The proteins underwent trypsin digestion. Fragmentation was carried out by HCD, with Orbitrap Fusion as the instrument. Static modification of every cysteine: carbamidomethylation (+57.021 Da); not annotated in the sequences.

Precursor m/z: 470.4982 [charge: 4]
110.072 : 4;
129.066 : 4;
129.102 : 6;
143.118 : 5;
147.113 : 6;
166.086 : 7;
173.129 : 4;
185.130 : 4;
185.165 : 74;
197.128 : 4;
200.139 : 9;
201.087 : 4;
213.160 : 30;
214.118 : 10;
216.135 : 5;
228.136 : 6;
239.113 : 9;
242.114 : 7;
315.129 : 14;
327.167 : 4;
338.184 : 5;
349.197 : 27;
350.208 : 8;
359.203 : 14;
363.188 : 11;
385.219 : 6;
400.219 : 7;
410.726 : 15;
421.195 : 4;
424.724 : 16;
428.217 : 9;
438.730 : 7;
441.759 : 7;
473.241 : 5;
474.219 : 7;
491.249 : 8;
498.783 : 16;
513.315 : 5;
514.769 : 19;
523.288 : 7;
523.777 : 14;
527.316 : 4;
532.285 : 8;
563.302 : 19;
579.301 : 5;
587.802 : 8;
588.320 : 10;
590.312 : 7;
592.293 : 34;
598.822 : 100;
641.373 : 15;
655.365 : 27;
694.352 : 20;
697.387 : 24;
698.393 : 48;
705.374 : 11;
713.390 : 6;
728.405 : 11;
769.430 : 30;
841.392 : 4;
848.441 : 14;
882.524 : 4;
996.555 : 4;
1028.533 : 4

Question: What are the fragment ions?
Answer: {"y1 +K": 147.113, "y3 +SE": 363.188, "y4 +Q": 491.249, "y5 +T": 592.293, "y6 +I": 705.374, "b2 +TH": 239.113, "b3 +V": 338.184, "b5 +LH": 588.320, "b7 +PY": 848.441, "b7++": 424.724, "b9++ +PT": 523.777, "b10++ +Q": 587.802, "y1-H2O": 129.102, "y4-H2O": 473.241, "y4-NH3": 474.219, "b9-H2O": 1028.533, "b9-H2O++": 514.769, "internal PTQ": 327.167, "immonium H": 110.072}

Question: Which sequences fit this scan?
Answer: THVLHPYPTQITQSEK
Posterior probability: 0.99

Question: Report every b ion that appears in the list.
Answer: b2, b3, b5, b7, b9 and b10.

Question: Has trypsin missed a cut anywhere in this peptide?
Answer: The peptide contains none.

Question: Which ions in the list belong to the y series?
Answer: y1, y3, y4, y5 and y6.

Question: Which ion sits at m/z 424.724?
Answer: The signal at m/z 424.724 corresponds to b7++, namely the first 7 residues (THVLHPY), charge 2+.